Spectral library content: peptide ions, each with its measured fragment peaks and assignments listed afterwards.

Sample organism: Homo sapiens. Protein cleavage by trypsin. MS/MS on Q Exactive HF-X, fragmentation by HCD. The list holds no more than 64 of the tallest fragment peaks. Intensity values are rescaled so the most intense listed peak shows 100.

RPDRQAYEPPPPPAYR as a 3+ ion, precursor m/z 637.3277
136.075[18] [imm Y]
147.112[11]
156.699[5]
156.884[6]
157.108[11] [y1-H2O]
175.119[34] [y1]
198.306[5]
198.568[7]
221.646[8]
225.946[5]
259.375[5]
327.177[6] [b5 2+]
350.690[12] [y6 2+]
362.694[6] [b6 2+]
369.187[9] [b3]
399.217[16] [y7 2+]
444.227[10] [b7 2+]
447.745[24] [y8 2+]
479.224[8]
494.752[25]
495.243[13]
500.234[7] [b8-NH3 2+]
507.756[5]
508.749[100] [b8 2+]
557.273[14] [b9 2+]
603.318[7] [y5]
605.807[8] [b10 2+]
619.341[7]
620.324[6]
626.581[5]
627.632[5]
627.860[8]
628.352[14]
628.839[13]
631.323[15] [precursor-H2O 3+]
631.655[30] [precursor-NH3 3+]
632.650[5]
654.317[6] [b11 2+]
700.378[25] [y6]
707.351[6] [b6-NH3]
771.897[7]
785.384[7]
786.377[6]
786.898[8] [b14 2+]
787.398[12] [b14 2+ iso1]
793.232[7]
797.430[22] [y7]
798.423[7]
828.911[5] [y14 2+]
854.920[5]
868.429[9] [b15 2+]
877.429[13] [y15 2+]
894.480[58] [y8]
896.468[7]
925.951[13]
926.464[7]
957.442[7]
989.453[5]
999.459[10] [b8-NH3]
1016.492[8] [b8]
1409.780[6]
1864.558[11]
1865.260[8]
1866.512[5]
Confidence in the match: confident

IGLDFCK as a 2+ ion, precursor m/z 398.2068
69.071[3]
70.066[4]
72.081[6]
78.555[3]
84.081[4] [imm K-NH3]
86.097[100] [imm L/I]
87.044[1]
94.777[1]
94.783[1]
110.071[2]
112.087[1]
120.081[7] [imm F]
124.138[1]
129.102[6] [y1-H2O]
130.086[3] [y1-NH3]
136.075[4]
143.118[3] [a2]
147.113[5] [y1]
171.112[6] [b2]
175.119[1]
221.216[2]
235.107[1]
250.121[5] [y2]
286.139[5] [int GLD]
344.976[3]
405.212[1]
512.218[4] [y4]
536.217[1]
625.301[3] [y5]
626.316[1]
682.322[18] [y6]
Confidence in the match: confident